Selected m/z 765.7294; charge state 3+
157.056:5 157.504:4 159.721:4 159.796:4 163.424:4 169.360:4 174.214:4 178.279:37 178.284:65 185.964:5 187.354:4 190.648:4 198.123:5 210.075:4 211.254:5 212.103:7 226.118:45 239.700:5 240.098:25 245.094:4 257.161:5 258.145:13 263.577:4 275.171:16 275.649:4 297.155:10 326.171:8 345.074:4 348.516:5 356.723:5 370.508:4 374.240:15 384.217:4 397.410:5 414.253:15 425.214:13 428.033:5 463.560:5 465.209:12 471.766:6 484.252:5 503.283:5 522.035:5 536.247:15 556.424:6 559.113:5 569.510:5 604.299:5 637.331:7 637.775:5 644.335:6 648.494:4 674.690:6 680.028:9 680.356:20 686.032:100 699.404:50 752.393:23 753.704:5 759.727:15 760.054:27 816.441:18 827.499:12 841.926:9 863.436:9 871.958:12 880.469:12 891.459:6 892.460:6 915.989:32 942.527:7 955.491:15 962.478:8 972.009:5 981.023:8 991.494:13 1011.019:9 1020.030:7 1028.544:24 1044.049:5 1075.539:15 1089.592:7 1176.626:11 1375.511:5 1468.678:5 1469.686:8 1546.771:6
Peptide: (pyro)-QQPQAQKAQQSFDKPVEVQK
Estimated probability: 99%
Next best: none close
Calculated mass: 2294.1655 Da | Precursor error: +0.4 ppm | Share of listed intensity explained: 61% | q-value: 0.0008 | Measured neutral mass: 2294.166 Da
Fragment matches:
275.171,y2
374.240,y3
503.283,y4
699.404,y6
827.499,y7
414.253,y7(2+)
942.527,y8
471.766,y8(2+)
1089.592,y9
1176.626,y10
752.393,y13(2+)
816.441,y14(2+)
880.469,y15(2+)
915.989,y16(2+)
1028.544,y18(2+)
686.032,y18(3+)
240.098,b2
465.209,b4
536.247,b5
863.436,b8
991.494,b9
1468.678,b13
257.161,y2-18
258.145,y2-17
644.335,y11-17(2+)
871.958,y15-17(2+)
1020.030,y18-17(2+)
212.103,a2
759.727,p-18(3+)
760.054,p-17(3+)
198.123,int. QP-28
226.118,int. QP
297.155,int. PQA
326.171,int. PVE
425.214,int. QPQA
1469.686,b13 isotope

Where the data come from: Crosslinking mass spectrometry was used to probe how binding of the delta subunit and HelD reshapes Bacillus subtilis RNA polymerase. RNAP purified from a helD/rpoE deletion strain was assembled alone, with delta, with HelD, or with both. Each complex was crosslinked with sulfo-SDA and analysed unfractionated and as size-exclusion fractions enriched for crosslinked peptides. The sample: organism: Bacillus subtilis; material: purified RNA polymerase complex; genotype: RNAP from helD and rpoE (delta) deletion strain; treatment: none (RNAP alone); extract: SEC-enriched crosslinked peptides; fraction: SEC fraction 8. enzyme=trypsin. Run on Orbitrap Fusion Lumos.